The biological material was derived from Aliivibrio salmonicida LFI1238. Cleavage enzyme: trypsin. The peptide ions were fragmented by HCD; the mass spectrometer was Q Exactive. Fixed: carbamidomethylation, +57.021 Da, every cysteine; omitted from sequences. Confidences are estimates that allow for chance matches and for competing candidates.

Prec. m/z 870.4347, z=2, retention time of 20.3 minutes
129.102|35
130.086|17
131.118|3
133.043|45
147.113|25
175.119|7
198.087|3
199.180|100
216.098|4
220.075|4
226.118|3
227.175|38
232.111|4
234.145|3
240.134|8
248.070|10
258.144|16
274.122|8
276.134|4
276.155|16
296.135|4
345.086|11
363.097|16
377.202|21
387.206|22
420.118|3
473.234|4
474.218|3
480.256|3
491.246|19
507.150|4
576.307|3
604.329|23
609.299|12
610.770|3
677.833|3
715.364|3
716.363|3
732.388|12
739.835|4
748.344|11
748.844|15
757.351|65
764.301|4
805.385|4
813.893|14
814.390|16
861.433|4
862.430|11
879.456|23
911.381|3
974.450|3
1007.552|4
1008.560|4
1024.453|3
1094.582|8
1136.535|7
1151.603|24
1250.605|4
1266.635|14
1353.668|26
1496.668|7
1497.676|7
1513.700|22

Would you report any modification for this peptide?
No, there is none to report.

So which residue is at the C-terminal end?
Lysine, symbol K.

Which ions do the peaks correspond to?
147.113 -> y1 +K, 276.155 -> y2 +E, 377.202 -> y3 +T, 491.246 -> y4 +N, 604.329 -> y5 +L, 732.388 -> y6 +Q, 879.456 -> y7 +F, 1007.552 -> y8 +K, 1094.582 -> y9 +S, 1151.603 -> y10 +G, 576.307 -> y10 2+, 1266.635 -> y11 +D, 1353.668 -> y12 +S, 1513.700 -> y13 +C, 757.351 -> y13 2+, 813.893 -> y14 2+ +I, 227.175 -> b2 +II, 387.206 -> b3 +C, 1136.535 -> b10, 129.102 -> y1-H2O, 130.086 -> y1-NH3, 258.144 -> y2-H2O, 473.234 -> y4-H2O, 474.218 -> y4-NH3, 715.364 -> y6-NH3, 862.430 -> y7-NH3, 1496.668 -> y13-NH3, 748.344 -> y13-H2O 2+, 748.844 -> y13-NH3 2+, 805.385 -> y14-NH3 2+, 199.180 -> a2, 861.433 -> parent-H2O 2+, 198.087 -> internal NT-H2O, 216.098 -> internal NT, 220.075 -> internal CS-CO, 248.070 -> internal CS, 274.122 -> internal IC, 276.134 -> internal FQ, 345.086 -> internal CSD-H2O, 363.097 -> internal CSD, 420.118 -> internal CSDG, 133.043 -> immonium C(cam), 814.390 -> y14 2+ iso1, 1008.560 -> y8 iso1, 1497.676 -> y13-NH3 iso1

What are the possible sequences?
IICSDGSKFQLNTEK
Confidence: 99%
Other candidates: none

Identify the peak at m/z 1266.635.
What appears at m/z 1266.635 is y11, namely the last 11 residues (DGSKFQLNTEK), charge 1+.

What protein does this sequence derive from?
Lipoprotein (VSAL_I0919, B6EI93), residues 52 to 66.